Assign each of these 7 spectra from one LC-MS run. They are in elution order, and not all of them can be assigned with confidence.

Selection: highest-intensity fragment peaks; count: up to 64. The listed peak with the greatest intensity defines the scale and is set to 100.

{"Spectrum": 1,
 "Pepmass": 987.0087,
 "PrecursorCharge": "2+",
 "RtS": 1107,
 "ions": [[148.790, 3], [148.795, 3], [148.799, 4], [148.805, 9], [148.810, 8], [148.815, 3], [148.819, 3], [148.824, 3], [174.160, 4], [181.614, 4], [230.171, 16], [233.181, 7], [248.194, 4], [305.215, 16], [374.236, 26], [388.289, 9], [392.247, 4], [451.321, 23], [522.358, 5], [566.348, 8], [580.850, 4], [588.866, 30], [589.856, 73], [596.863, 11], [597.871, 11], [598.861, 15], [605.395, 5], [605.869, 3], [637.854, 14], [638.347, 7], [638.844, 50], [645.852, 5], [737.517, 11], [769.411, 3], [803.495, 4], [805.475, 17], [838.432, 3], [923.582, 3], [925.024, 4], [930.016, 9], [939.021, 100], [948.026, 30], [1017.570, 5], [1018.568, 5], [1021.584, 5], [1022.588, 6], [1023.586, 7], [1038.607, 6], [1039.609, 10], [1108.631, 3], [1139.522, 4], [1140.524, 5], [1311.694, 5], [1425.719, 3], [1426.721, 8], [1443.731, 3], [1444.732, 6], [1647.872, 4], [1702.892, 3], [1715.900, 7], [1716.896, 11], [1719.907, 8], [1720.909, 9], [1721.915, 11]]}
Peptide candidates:
* [+304.2071]-K[+304.2071]GEDSS[+79.9663]DDK[+304.2071] | toss-up
* [+304.2071]-K[+304.2071]GEDS[+79.9663]SDDK[+304.2071] | toss-up
Localization is not certain.
Taxon: Mus musculus
Observed mass: 1972.003 Da
Peak annotations (first sequence): 305.22 -> intact tag, 451.32 -> y1, 566.35 -> y2, 737.52 -> b1, 923.58 -> b3, 1021.58 -> b4-NH3, 1022.59 -> b4-NH3 13C, 1023.59 -> b4-NH3 13C2, 1038.61 -> b4

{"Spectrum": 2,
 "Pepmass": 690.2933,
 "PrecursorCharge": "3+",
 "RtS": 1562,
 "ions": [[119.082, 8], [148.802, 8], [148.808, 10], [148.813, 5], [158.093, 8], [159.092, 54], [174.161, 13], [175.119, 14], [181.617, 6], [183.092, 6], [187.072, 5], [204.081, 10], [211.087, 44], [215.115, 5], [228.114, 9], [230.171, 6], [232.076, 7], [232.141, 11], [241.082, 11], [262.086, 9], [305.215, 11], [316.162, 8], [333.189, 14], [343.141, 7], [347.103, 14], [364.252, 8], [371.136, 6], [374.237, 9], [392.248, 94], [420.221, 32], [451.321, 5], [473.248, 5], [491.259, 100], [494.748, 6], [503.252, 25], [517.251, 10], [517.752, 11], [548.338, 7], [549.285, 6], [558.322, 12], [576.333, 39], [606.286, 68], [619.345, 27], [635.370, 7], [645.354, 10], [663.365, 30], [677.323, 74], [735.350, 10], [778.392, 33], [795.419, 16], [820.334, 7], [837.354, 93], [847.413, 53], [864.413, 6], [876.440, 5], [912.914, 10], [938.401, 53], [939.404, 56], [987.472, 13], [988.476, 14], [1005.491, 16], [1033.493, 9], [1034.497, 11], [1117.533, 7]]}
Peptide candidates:
* [+304.2071]-SPSSDS[+79.9663]WTC[+57.0215]ADASTGR | near certain
Precursor error: +2.5 ppm
Bond coverage: 13 of 15
Taxon: Mus musculus
Observed mass: 2067.858 Da
Peak annotations: 158.09 -> y1-NH3, 159.09 -> immonium W, 175.12 -> y1, 187.07 -> internal AD, 204.08 -> internal C[+57.0215]A-CO, 215.12 -> y2-NH3, 232.08 -> internal C[+57.0215]A, 232.14 -> y2, 262.09 -> internal TC[+57.0215], 305.22 -> intact tag, 316.16 -> y3-NH3, 333.19 -> y3, 347.10 -> internal C[+57.0215]AD, 364.25 -> a1, 392.25 -> b1, 420.22 -> y4, 473.25 -> y5-H2O, 491.26 -> y5, 548.34 -> a3, 558.32 -> b3-H2O, 576.33 -> b3, 606.29 -> y6, 635.37 -> a4, 645.35 -> b4-H2O, 663.37 -> b4, 677.32 -> y7, 778.39 -> b5, 820.33 -> y8-NH3, 837.35 -> y8, 847.41 -> b6-H3PO4, 938.40 -> y9, 939.40 -> y9 13C, 1033.49 -> b7-H3PO4, 1034.50 -> b7-H3PO4 13C

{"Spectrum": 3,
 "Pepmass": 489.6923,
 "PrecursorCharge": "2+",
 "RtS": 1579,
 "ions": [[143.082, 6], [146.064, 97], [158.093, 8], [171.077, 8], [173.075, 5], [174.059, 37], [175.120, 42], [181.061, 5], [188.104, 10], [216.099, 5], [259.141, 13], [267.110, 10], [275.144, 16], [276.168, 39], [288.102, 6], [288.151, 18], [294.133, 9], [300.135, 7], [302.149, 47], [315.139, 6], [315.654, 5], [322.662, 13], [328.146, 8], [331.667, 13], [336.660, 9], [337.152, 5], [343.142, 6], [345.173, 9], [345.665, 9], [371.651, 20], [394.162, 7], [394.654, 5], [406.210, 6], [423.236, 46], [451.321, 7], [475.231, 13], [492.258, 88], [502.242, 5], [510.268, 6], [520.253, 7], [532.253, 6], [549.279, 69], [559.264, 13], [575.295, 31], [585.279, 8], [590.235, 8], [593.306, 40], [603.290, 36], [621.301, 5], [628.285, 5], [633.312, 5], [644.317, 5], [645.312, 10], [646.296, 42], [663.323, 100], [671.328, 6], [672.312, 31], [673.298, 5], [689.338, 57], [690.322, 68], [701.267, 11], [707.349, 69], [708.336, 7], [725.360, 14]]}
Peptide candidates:
* [+42.0106]-MNTS[+79.9663]FTR | very likely
* [+42.0106]-MNT[+79.9663]SFTR | long shot
Localization is not certain.
Precursor error: +2.3 ppm
Bond coverage: 6 of 6
Taxon: Mus musculus
Observed mass: 977.370 Da
Peak annotations (first sequence): 146.06 -> a1, 158.09 -> y1-NH3, 174.06 -> b1, 175.12 -> y1, 259.14 -> y2-NH3, 276.17 -> y2, 288.10 -> b2, 394.16 -> y6-H2O++, 394.65 -> y6-NH3++, 406.21 -> y3-NH3, 423.24 -> y3, 492.26 -> y4-H3PO4, 590.24 -> y4, 593.31 -> y5-H3PO4, 707.35 -> y6-H3PO4

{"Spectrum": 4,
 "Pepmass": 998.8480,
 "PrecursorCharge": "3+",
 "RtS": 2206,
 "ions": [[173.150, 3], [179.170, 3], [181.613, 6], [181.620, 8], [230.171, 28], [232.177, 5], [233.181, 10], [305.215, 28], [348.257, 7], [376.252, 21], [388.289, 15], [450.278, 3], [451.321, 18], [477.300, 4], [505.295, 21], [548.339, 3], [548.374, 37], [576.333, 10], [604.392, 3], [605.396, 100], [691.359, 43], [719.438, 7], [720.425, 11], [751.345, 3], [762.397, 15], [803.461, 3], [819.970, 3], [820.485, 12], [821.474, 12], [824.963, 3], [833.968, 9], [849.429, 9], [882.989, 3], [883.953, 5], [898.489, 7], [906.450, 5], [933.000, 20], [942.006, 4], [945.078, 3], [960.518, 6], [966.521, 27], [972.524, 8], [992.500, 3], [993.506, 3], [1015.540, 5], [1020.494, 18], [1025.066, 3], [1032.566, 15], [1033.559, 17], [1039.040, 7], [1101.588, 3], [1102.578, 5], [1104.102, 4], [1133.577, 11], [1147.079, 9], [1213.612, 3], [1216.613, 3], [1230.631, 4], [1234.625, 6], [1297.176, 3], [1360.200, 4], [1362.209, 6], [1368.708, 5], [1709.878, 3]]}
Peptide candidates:
* [+304.2071]-AEADASGNLTK[+304.2071]ES[+79.9663]PDTNGPK[+304.2071] | near certain
Precursor error: +1.9 ppm
Bond coverage: 18 of 19
Taxon: Mus musculus
Observed mass: 2993.522 Da
Peak annotations: 305.22 -> intact tag, 348.26 -> a1, 376.25 -> b1, 451.32 -> y1, 477.30 -> a2, 505.30 -> b2, 548.34 -> a3, 548.37 -> y2, 576.33 -> b3, 605.40 -> y3, 691.36 -> b4, 719.44 -> y4, 762.40 -> b5, 803.46 -> y5-NH3, 820.49 -> y5, 824.96 -> b11-H2O++, 833.97 -> b11++, 849.43 -> b6, 898.49 -> b12++, 906.45 -> b7, 933.00 -> b13-H3PO4++, 992.50 -> a8, 993.51 -> a8 13C, 1015.54 -> y7-NH3, 1020.49 -> b8, 1032.57 -> y7, 1039.04 -> b15-H3PO4++, 1101.59 -> y8-H3PO4, 1133.58 -> b9, 1216.61 -> b10-H2O, 1230.63 -> y9-H3PO4, 1234.63 -> b10

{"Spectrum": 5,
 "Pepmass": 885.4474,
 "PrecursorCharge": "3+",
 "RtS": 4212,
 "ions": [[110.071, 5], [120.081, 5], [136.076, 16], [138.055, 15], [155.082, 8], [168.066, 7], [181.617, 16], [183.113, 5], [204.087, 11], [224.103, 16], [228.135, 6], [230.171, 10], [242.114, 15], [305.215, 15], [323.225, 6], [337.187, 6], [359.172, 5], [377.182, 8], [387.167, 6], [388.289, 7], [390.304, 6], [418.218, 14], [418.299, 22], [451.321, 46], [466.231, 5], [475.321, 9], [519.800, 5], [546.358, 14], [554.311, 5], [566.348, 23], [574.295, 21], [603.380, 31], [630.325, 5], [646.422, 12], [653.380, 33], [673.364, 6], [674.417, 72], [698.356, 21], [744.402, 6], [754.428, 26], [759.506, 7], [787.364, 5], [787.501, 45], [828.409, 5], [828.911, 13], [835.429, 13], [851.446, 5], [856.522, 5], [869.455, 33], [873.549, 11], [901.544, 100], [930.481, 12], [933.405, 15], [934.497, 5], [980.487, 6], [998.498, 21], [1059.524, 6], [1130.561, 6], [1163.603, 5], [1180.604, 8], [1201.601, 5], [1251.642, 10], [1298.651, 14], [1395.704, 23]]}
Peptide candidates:
* [+304.2071]-LGAGALNPGSYAS[+79.9663]LEDTSDK[+304.2071] | very likely
* [+304.2071]-LGAGALNPGS[+79.9663]YASLEDTSDK[+304.2071] | long shot
Localization is not certain.
Precursor error: +2.6 ppm
Bond coverage: 13 of 19
Taxon: Mus musculus
Observed mass: 2653.320 Da
Peak annotations (first sequence): 136.08 -> immonium Y, 155.08 -> internal PG, 224.10 -> internal PGS-H2O, 228.14 -> internal LN, 242.11 -> internal PGS, 305.22 -> intact tag, 390.30 -> a1, 418.30 -> b1, 451.32 -> y1, 475.32 -> b2, 546.36 -> b3, 566.35 -> y2, 603.38 -> b4, 646.42 -> a5, 653.38 -> y3, 674.42 -> b5, 754.43 -> y4, 759.51 -> a6, 787.50 -> b6, 828.41 -> y13-H3PO4++, 851.45 -> y5-H2O, 869.46 -> y5, 873.55 -> a7, 901.54 -> b7, 980.49 -> y6-H2O, 998.50 -> y6, 1180.60 -> y8-H3PO4, 1251.64 -> y9-H3PO4

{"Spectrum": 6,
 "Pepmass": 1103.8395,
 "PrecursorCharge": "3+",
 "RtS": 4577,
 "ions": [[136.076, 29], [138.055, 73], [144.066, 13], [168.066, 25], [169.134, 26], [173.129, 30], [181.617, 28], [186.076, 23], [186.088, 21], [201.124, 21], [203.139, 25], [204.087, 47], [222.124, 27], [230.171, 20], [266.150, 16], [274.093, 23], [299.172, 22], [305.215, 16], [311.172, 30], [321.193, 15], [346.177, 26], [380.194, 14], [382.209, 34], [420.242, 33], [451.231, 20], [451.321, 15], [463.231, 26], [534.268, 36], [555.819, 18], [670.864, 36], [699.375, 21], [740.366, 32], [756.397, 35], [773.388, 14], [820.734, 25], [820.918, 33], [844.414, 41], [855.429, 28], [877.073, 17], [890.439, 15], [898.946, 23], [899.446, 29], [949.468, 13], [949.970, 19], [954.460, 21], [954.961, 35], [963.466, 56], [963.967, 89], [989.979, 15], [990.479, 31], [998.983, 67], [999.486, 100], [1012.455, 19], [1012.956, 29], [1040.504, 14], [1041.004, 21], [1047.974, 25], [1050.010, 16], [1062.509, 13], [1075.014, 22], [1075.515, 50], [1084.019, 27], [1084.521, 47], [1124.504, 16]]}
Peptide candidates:
* [+304.2071]-DK[+304.2071]EETEGNES[+79.9663]SEATS[+79.9663]PVNAIYSLA | toss-up
* [+304.2071]-DK[+304.2071]EETEGNES[+79.9663]SEATSPVNAIYS[+79.9663]LA | long shot
* [+304.2071]-DK[+304.2071]EETEGNESS[+79.9663]EATS[+79.9663]PVNAIYSLA | long shot
Localization is not certain.
Observed mass: 3308.497 Da
Peak annotations (first sequence): 136.08 -> immonium Y, 203.14 -> y2, 299.17 -> internal NAI, 305.22 -> intact tag, 311.17 -> internal PVN, 382.21 -> internal PVNA, 420.24 -> b1, 555.82 -> b4++, 670.86 -> b6++, 699.38 -> b7++, 756.40 -> b8++, 820.92 -> b9++, 855.43 -> b10-H3PO4++, 898.95 -> b11-H3PO4++, 899.45 -> b11-H3PO4++ 13C, 963.47 -> b12-H3PO4++, 963.97 -> b12-H3PO4++ 13C, 998.98 -> b13-H3PO4++, 999.49 -> b13-H3PO4++ 13C, 1012.46 -> b12++, 1012.96 -> b12++ 13C, 1047.97 -> b13++

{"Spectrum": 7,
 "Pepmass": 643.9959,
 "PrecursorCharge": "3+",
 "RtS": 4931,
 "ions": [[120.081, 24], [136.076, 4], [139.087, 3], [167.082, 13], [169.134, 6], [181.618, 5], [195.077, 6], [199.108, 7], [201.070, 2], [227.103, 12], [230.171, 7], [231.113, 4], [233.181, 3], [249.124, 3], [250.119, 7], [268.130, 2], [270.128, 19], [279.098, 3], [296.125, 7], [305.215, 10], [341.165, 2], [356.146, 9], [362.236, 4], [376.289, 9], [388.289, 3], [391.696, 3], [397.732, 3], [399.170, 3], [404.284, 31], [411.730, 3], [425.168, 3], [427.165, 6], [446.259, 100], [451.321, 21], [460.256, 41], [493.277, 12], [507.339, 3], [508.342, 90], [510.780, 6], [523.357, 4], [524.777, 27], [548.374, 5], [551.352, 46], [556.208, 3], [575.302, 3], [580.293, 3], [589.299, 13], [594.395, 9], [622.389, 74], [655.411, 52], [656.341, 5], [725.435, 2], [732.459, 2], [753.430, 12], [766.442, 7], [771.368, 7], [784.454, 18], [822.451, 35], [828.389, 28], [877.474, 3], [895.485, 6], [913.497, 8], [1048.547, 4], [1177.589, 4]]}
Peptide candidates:
* [+304.2071]-VFAMS[+79.9663]PEEFGK[+304.2071] | near certain
Precursor error: +2.8 ppm
Bond coverage: 9 of 10
Taxon: Mus musculus
Observed mass: 1928.966 Da
Peak annotations: 120.08 -> immonium F, 199.11 -> internal PE-CO, 227.10 -> internal PE, 305.22 -> intact tag, 356.15 -> internal PEE, 376.29 -> a1, 404.28 -> b1, 451.32 -> y1, 508.34 -> y2, 523.36 -> a2, 551.35 -> b2, 594.40 -> a3, 622.39 -> b3, 655.41 -> y3, 725.44 -> a4, 753.43 -> b4, 766.44 -> y4-H2O, 784.45 -> y4, 822.45 -> b5-H3PO4, 895.49 -> y5-H2O, 913.50 -> y5, 1048.55 -> b7-H3PO4, 1177.59 -> b8-H3PO4

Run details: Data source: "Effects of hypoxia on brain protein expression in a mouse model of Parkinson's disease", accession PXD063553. The sample derives from Mus musculus. Conditions of this sample: strain: C57BL/6J; material: substantia nigra; extract: phosphopeptide enrichment (Fe-NTA); method: TMTpro multiplex, Orbitrap LC-MS/MS; mixed conditions: alpha-synuclein monomer or preformed fibril injection, normoxia (21% oxygen) or hypoxia (11% oxygen). Protease for the digest: trypsin. The method of fragmentation was HCD.